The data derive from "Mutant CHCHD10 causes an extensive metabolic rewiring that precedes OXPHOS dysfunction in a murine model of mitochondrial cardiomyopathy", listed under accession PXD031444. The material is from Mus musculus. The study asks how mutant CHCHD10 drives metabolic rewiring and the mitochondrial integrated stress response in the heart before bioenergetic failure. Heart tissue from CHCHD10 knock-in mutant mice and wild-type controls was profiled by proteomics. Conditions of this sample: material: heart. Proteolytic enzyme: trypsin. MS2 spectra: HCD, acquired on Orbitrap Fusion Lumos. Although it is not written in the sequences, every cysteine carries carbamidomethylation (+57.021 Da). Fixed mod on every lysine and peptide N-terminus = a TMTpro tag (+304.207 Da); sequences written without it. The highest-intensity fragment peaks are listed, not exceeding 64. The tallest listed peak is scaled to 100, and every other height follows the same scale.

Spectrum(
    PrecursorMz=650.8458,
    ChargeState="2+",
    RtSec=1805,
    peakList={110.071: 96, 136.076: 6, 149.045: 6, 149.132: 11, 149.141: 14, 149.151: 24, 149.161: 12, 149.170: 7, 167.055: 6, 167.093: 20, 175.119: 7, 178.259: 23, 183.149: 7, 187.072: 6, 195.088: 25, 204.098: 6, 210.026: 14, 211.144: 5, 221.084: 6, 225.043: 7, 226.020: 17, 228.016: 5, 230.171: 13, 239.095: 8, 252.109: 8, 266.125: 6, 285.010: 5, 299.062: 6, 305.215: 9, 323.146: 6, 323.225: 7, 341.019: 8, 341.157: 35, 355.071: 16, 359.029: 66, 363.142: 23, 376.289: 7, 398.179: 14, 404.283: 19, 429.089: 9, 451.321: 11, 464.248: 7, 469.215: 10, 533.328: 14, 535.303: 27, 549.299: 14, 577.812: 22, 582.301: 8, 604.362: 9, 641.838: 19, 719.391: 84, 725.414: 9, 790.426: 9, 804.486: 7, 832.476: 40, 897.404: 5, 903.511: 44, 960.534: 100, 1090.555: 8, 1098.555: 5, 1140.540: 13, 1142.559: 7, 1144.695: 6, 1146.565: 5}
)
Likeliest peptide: VEADLAGHGQ
Estimated probability: 80%
Lower-ranked matches: VEADIAGHGQ (confidence 20%)
These differ only by I and L, which have the same mass.
Observed mass: 1299.677 Da
Peak labels (top candidate):
m/z 204.098: y2
m/z 341.157: y3
m/z 398.179: y4
m/z 469.215: y5
m/z 582.301: y6
m/z 897.404: y9
m/z 404.283: b1
m/z 533.328: b2
m/z 604.362: b3
m/z 719.391: b4
m/z 832.476: b5
m/z 903.511: b6
m/z 960.534: b7
m/z 549.299: b8²⁺
m/z 577.812: b9²⁺
m/z 187.072: y2-NH3
m/z 323.146: y3-H2O
m/z 376.289: a1
m/z 641.838: precursor-H2O²⁺
m/z 167.093: internal-GH-CO
m/z 195.088: internal-GH
m/z 252.109: internal-GHG
m/z 266.125: internal-AGH
m/z 110.071: imm. H
m/z 305.215: whole tag